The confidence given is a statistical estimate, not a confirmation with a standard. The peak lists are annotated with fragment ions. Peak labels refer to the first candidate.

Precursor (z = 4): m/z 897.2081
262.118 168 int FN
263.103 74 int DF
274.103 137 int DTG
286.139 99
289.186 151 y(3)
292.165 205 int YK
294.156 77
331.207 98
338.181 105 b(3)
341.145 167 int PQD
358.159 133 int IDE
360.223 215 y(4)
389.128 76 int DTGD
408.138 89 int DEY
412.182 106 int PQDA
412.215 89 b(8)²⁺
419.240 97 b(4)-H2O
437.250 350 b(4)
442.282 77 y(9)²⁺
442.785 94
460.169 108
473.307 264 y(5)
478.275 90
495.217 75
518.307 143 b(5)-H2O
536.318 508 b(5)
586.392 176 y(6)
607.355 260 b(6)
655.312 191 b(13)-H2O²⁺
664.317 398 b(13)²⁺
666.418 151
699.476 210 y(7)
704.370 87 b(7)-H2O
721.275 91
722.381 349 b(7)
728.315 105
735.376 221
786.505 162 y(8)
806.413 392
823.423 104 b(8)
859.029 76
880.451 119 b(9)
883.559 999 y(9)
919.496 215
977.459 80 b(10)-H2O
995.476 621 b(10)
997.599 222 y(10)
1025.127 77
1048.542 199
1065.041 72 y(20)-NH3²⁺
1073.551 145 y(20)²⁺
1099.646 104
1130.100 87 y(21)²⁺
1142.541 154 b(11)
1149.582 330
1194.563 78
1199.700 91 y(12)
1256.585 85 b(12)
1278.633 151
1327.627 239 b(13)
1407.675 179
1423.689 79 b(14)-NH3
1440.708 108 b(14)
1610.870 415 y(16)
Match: HTVVVADTGDFNAIDEYKPQDATTNPSLILAAAK - high
Modifications: none; Monoisotopic mass: 3584.7999 Da; Bond coverage: 22 of 33; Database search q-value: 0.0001; Species: Sparus aurata; Observed mass: 3584.803 Da; Stretches of unproven order: H1-V3, D15-K18, P19-A22, A32-K34
Further peaks fit a co-eluting peptide: VDATEETELAQEFGVR (2+), giving b(3) at 286.14; y(3) at 331.21; y(4) at 478.28; y(6) at 735.38; y(7) at 806.41; y(8) at 919.50; y(9) at 1048.54; y(10) at 1149.58; y(11) at 1278.63; y(12) at 1407.68

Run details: Source organism: Sparus aurata. Experimental condition: material: liver; trial: overcrowding; time: 54 days. The enzyme used for digestion was trypsin. Instrument = Q Exactive.